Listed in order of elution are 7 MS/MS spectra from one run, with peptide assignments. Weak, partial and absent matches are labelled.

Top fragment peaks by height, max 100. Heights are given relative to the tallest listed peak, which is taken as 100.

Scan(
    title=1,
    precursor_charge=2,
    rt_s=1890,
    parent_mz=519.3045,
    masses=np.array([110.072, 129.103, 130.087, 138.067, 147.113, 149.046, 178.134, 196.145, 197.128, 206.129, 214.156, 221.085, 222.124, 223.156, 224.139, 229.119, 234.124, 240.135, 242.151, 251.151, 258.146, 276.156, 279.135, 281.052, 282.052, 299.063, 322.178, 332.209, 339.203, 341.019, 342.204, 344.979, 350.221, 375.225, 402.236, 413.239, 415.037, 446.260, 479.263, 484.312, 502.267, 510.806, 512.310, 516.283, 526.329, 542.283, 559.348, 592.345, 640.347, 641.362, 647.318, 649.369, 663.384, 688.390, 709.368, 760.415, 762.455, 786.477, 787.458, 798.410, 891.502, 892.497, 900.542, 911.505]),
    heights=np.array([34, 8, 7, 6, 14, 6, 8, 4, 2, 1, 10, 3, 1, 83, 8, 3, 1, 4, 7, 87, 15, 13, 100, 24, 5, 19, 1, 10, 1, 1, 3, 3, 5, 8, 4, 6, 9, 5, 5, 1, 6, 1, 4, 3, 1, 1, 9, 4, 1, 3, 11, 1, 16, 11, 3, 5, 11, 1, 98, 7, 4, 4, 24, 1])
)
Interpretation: HIVELAVQ[Deamidated]K (99%)
Modifications: deamidation on Q8
Error: +2.6 ppm
Species: Homo sapiens
Labelled peaks:
- y7, 787.46
- b2, 251.15
- a2, 223.16
- immonium H, 110.07
- y8, 900.54
- b6, 663.38
- y2-H2O, 258.15
- y1, 147.11
- y2, 276.16
- b7, 762.46
- y6, 688.39
- b3-H2O, 332.21
- y5, 559.35
- y1-H2O, 129.10
- y3, 375.23
- y1-NH3, 130.09
- int VELA, 413.24
- b4, 479.26
- b3, 350.22
- y4, 446.26
- b8, 891.50
- b8 isotope, 892.50
- b5, 592.35
- b4 2+, 240.14
- int IVE, 342.20
- int VE, 229.12

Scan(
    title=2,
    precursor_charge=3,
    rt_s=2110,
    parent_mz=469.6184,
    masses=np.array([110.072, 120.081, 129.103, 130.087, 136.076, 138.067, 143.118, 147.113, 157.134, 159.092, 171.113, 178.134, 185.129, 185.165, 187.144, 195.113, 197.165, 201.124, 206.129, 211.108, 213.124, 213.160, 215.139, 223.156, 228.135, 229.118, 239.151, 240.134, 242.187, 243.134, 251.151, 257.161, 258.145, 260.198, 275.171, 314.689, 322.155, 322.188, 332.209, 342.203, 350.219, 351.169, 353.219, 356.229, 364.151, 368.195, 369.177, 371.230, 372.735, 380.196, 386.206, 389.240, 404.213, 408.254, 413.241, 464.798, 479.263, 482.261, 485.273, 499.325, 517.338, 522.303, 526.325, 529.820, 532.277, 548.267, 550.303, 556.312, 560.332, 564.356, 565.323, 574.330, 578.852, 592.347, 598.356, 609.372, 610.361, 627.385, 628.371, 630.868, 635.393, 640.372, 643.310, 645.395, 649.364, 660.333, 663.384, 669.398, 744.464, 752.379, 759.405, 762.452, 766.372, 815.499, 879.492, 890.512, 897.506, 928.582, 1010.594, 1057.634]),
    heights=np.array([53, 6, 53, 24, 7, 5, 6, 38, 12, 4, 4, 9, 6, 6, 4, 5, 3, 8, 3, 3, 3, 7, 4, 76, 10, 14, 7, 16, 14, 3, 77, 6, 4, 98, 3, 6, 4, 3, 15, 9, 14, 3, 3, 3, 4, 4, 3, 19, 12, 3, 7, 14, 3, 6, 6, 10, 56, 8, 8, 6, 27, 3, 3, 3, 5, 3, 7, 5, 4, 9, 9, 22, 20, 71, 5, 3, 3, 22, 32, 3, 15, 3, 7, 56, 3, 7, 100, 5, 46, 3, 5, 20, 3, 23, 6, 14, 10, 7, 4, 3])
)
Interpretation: HIVELAVQKELK (99%)
Modifications: none
Error: +2.9 ppm
Species: Homo sapiens
Labelled peaks:
- b6, 663.38
- y2, 260.20
- b2, 251.15
- a2, 223.16
- b5, 592.35
- b4, 479.26
- y5, 645.40
- immonium H, 110.07
- y1-H2O, 129.10
- y6, 744.46
- y1, 147.11
- y5-NH3, 628.37
- y4, 517.34
- y1-NH3, 130.09
- y7, 815.50
- y5-H2O, 627.39
- b10 2+, 574.33
- y10 2+, 578.85
- b7, 762.45
- y3-H2O, 371.23
- b4 2+, 240.13
- b3-H2O, 332.21
- y11 2+, 635.39
- b3, 350.22
- y2-H2O, 242.19
- b8, 890.51
- int VE, 229.12
- y3, 389.24
- int LA-CO, 157.13
- y6 2+, 372.74
- y8 2+, 464.80
- int VQ, 228.14
- int IVE, 342.20
- b10-H2O 2+, 565.32
- int VQKE, 485.27
- int VE-CO, 201.12
- y8, 928.58
- int QKE, 386.21
- int IV, 213.16
- int AV-CO, 143.12
- int IV-CO, 185.17
- int LA, 185.13
- int VELA, 413.24
- int QK, 257.16
- y4-H2O, 499.33
- y7 2+, 408.25
- y5-NH3 2+, 314.69
- int AV, 171.11
- int EL-CO, 215.14
- int QKE-H2O, 368.20
- int KE, 258.15
- int VE-H2O, 211.11
- y9, 1057.63
- int VQK, 356.23
- int EL, 243.13
- b11 2+, 630.87

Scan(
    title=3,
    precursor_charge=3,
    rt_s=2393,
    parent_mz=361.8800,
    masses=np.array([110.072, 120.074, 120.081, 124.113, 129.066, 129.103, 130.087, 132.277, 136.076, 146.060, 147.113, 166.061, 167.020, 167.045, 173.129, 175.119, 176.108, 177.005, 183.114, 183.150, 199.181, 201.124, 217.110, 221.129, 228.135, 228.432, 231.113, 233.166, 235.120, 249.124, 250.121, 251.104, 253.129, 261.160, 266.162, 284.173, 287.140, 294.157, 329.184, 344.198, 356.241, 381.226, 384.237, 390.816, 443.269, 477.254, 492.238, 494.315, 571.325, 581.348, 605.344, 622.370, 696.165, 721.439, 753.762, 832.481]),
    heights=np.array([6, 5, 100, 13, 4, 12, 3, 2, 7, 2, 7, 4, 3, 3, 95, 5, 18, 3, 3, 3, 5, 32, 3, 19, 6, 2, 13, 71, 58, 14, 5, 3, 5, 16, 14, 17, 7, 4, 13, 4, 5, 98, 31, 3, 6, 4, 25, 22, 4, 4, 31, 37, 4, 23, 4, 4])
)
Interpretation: LFTVQIPHK via the M+1 peak (90%)
Modifications: none
Species: Homo sapiens
Labelled peaks:
- immonium F, 120.08
- y3, 381.23
- int TV-CO, 173.13
- a2, 233.17
- int PH, 235.12
- y5, 622.37
- int TV, 201.12
- y5-NH3, 605.34
- y6, 721.44
- y4, 494.32
- int FT-CO, 221.13
- y2, 284.17
- b2, 261.16
- int FT, 249.12
- y2-H2O, 266.16
- int TVQ, 329.18
- int FT-H2O, 231.11
- y1-H2O, 129.10
- y1, 147.11
- int VQ, 228.14
- immonium H, 110.07
- b4-H2O, 443.27
- b3-H2O, 344.20
- b5-H2O, 571.33
- y1-NH3, 130.09
- int TV-H2O, 183.11

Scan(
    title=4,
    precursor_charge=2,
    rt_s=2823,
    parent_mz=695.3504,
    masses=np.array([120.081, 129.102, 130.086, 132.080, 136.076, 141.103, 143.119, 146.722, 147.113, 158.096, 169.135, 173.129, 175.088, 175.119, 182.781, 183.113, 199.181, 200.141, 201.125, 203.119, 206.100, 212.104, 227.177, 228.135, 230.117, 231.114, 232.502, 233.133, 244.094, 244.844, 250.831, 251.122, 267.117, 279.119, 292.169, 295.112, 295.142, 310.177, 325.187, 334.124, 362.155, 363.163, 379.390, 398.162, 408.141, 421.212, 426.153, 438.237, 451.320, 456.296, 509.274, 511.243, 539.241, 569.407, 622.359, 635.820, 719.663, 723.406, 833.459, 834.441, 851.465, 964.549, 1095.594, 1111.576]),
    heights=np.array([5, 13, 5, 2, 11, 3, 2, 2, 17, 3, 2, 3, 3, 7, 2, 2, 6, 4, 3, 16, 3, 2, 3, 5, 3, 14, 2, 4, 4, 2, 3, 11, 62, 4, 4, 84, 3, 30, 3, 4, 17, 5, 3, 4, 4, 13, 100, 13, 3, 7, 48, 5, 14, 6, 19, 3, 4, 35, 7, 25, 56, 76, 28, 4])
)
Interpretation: M[Oxidation]FMIQTIAQYK (98%)
Modifications: oxidation on M1
Error: +2.2 ppm
Species: Homo sapiens
Labelled peaks:
- b3, 426.15
- b2, 295.11
- y8, 964.55
- a2, 267.12
- y7, 851.47
- y4, 509.27
- y6, 723.41
- y2, 310.18
- y9, 1095.59
- y7-NH3, 834.44
- y5, 622.36
- y1, 147.11
- b3-CH4SO, 362.16
- b4, 539.24
- b2-CH4SO, 231.11
- y3-NH3, 421.21
- y3, 438.24
- y1-H2O, 129.10
- int FM-CO, 251.12
- immonium Y, 136.08
- y7-H2O, 833.46
- y1-NH3, 130.09
- immonium F, 120.08
- a4, 511.24
- b3-H2O, 408.14
- y2-H2O, 292.17
- a3, 398.16
- int FM, 279.12

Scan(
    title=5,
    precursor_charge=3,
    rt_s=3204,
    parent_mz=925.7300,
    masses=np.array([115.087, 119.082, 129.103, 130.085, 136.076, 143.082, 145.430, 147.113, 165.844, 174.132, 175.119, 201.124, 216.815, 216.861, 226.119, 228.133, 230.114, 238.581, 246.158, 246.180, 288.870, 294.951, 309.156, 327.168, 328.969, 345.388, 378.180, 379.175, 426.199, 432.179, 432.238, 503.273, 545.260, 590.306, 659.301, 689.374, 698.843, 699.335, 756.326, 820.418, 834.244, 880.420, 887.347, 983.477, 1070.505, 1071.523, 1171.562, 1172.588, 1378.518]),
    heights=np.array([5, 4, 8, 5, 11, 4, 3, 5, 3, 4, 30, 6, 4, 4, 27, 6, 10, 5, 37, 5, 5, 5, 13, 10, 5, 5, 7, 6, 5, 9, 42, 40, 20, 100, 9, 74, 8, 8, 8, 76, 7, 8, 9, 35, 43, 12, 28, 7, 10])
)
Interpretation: TQSDLNNMEDDDPQTSYMVSAWAR via the M+1 peak (90%)
Modifications: none
Species: Homo sapiens
Labelled peaks:
- y5, 590.31
- y7, 820.42
- y6, 689.37
- y9, 1070.51
- y3, 432.24
- y4, 503.27
- y2, 246.16
- y8, 983.48
- y1, 175.12
- y10, 1171.56
- int PQ, 226.12
- b5, 545.26
- int PQT-H2O, 309.16
- immonium Y, 136.08
- b12, 1378.52
- b2, 230.11
- int PQT, 327.17
- b4, 432.18
- b6, 659.30
- b8-NH3, 887.35
- b7-NH3, 756.33
- y12 2+, 698.84
- int LN, 228.13

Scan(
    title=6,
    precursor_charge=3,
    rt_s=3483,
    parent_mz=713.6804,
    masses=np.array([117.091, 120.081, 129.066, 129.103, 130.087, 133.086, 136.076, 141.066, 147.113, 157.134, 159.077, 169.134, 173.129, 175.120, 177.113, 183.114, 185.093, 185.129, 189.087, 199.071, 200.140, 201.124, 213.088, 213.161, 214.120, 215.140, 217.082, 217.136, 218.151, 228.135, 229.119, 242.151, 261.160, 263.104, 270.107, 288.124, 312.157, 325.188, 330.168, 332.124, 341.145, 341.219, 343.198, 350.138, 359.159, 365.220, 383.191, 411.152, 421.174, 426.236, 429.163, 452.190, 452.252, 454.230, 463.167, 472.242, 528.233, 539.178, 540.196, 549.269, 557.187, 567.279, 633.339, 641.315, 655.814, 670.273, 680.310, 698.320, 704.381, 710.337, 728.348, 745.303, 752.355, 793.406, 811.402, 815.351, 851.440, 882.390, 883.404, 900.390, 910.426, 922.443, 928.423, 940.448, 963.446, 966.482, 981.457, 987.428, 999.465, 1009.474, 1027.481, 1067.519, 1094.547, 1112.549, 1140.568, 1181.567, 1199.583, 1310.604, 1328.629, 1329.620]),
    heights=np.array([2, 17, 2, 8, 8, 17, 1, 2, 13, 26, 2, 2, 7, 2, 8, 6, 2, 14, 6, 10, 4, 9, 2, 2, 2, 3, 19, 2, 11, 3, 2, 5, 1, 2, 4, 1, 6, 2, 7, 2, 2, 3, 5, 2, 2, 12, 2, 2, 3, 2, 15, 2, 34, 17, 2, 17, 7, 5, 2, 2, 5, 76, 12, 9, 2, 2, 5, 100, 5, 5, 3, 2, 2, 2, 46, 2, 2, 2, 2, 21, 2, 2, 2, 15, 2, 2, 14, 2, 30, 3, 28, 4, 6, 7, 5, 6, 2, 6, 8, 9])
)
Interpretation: AIGTEPDTDVLSEIMN[Deamidated]SFAK (99%)
Modifications: deamidation on N16
Error: +4.9 ppm
Species: Homo sapiens
Labelled peaks:
- y6, 698.32
- y5, 567.28
- y7, 811.40
- y4, 452.25
- b10, 999.47
- y9, 1027.48
- a2, 157.13
- b9, 900.39
- int DT, 217.08
- b5, 472.24
- immonium F, 120.08
- b5-H2O, 454.23
- int PDTD, 429.16
- y8, 940.45
- b2, 185.13
- b10-H2O, 981.46
- y1, 147.11
- y3, 365.22
- y2, 218.15
- int DT-H2O, 199.07
- int PDTDVL, 641.32
- y2-NH3, 201.12
- b13, 1328.63
- y1-H2O, 129.10
- y1-NH3, 130.09
- b11, 1112.55
- int LSE, 330.17
- int PDTDV, 528.23
- int DT-CO, 189.09
- b11-H2O, 1094.55
- y3 2+, 183.11
- b12-H2O, 1181.57
- b13-H2O, 1310.60
- int LSE-H2O, 312.16
- y6-H2O, 680.31
- b4, 343.20
- y10, 1140.57
- b3, 242.15
- y2-H2O, 200.14
- int N[Deamidated]SFA, 421.17
- y9-H2O, 1009.47
- y5-H2O, 549.27
- b4-H2O, 325.19
- int PD, 213.09
- int N[Deamidated]SF, 350.14
- int GT-H2O, 141.07
- y8-H2O, 922.44
- int N[Deamidated]SF-H2O, 332.12
- b9-H2O, 882.39
- b12, 1199.58
- int GT, 159.08
- int VL, 213.16
- int PD-CO, 185.09

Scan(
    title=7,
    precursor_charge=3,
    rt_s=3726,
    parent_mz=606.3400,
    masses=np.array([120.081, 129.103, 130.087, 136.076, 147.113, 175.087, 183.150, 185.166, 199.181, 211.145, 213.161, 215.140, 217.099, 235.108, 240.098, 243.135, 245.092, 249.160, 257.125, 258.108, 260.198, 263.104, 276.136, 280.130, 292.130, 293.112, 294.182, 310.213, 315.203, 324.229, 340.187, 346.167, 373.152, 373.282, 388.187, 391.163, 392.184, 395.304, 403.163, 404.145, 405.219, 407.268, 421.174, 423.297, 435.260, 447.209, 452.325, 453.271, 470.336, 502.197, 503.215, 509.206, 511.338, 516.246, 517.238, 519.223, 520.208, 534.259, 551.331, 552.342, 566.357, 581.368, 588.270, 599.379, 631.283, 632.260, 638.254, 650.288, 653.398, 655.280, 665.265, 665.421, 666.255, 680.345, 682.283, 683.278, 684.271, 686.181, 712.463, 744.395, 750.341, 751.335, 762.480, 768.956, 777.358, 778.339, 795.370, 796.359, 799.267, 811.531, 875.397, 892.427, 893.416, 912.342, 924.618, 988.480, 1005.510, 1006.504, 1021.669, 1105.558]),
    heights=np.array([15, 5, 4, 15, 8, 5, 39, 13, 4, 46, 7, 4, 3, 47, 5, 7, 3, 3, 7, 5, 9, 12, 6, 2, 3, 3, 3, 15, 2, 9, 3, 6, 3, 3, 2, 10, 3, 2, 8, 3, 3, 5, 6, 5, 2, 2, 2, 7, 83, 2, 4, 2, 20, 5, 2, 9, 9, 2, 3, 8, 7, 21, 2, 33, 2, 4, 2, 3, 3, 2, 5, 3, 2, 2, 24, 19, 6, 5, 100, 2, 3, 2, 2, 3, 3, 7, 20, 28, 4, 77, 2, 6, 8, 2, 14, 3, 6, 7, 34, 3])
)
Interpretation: DFQQ[Deamidated]YLPLVIEPLIK (75%) or DFQQYLPLVIEPLIK via the M+1 peak (25%)
The 1 Da shift has two readings: isotope or deamidation.
Species: Homo sapiens
Labelled peaks under the best match:
- y6, 712.46
- y4, 470.34
- y7, 811.53
- a2, 235.11
- int LP, 211.15
- int LP-CO, 183.15
- y9, 1021.67
- y5, 599.38
- b6, 796.36
- y5-H2O, 581.37
- y9 2+, 511.34
- immonium Y, 136.08
- immonium F, 120.08
- int PLV, 310.21
- y8, 924.62
- int LV-CO, 185.17
- b2, 263.10
- b3, 391.16
- y2, 260.20
- int LPL, 324.23
- b4, 520.21
- y1, 147.11
- int PLVIE, 552.34
- b6-H2O, 778.34
- int IE, 243.14
- int LV, 213.16
- int IEPL, 453.27
- int QQ[Deamidated]Y, 421.17
- int FQ, 276.14
- int QQ[Deamidated], 258.11
- y1-H2O, 129.10
- b5-H2O, 665.27
- int LPLV, 423.30
- y1-NH3, 130.09
- int IE-CO, 215.14
- int Q[Deamidated]Y, 293.11
- b3-H2O, 373.15
- b9, 1105.56
- y3, 373.28
- y13-H2O 2+, 768.96
- b2-H2O, 245.09
- int IEP, 340.19
- b8-H2O, 988.48
- int QQ[Deamidated]YL, 534.26
- b4-H2O, 502.20
- y4-H2O, 452.33
- b7-H2O, 875.40

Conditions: The sample was taken from Homo sapiens. Digestion protease: trypsin. Peptides were fragmented with HCD.